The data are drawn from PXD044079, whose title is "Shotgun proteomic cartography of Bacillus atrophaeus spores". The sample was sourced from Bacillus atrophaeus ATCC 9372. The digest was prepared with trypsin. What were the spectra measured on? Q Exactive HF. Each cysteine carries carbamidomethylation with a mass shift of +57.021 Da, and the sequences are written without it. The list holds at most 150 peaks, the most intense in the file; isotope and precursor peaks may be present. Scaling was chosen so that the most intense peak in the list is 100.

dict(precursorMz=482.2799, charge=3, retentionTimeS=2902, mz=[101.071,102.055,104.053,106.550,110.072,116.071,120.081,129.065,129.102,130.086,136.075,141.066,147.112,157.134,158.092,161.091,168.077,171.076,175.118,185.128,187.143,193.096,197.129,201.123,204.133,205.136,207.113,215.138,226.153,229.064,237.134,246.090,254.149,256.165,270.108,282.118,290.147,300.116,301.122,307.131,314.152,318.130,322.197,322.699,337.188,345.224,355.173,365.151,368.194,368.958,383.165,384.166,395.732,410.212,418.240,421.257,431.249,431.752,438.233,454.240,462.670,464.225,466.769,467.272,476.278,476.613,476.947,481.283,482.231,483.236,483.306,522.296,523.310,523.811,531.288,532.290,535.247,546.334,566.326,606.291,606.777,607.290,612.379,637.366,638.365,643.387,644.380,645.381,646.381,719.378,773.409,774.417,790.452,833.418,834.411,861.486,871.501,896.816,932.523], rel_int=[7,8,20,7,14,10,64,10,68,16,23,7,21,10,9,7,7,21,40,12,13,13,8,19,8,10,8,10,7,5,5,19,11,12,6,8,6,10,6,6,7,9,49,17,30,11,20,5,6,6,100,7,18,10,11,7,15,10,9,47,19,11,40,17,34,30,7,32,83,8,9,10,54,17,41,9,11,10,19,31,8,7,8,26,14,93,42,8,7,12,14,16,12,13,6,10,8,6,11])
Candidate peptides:
1. QGTILAAFPKKDR [0.99]
Calculated mass: 1443.8198 Da
Explained intensity: 37%
Protein: Large ribosomal subunit protein uL24 (rplX, A0ABM5M3N0)
Residues: 20-32
Protein's organism: Bacillus atrophaeus
Residues whose order the peaks leave open: Q1-I4
What each peak is: y5 (643.387) | imm. F (120.081) | y9++ (523.310) | y5++ (322.197) | y8++ (466.769) | y1 (175.118) | precursor-H2O+++ (476.278) | precursor-H2O+++ M+1 (476.613) | b7-H2O (637.366) | b6-H2O (566.326) | y6++ (395.732) | y5++ M+1 (322.699) | y8++ M+1 (467.272) | y9++ M+1 (523.811) | y7++ (431.249) | b7-H2O M+1 (638.365) | internal-LAA (256.165) | y6 (790.452) | y3 (418.240) | y8 (932.523) | y4 (546.334) | y7++ M+1 (431.752) | y7 (861.486) | a2 (158.092) | a1 (101.071) | precursor-H2O+++ M+2 (476.947) | b2-H2O (168.077) | y2 (290.147) | b3-NH3 (270.108)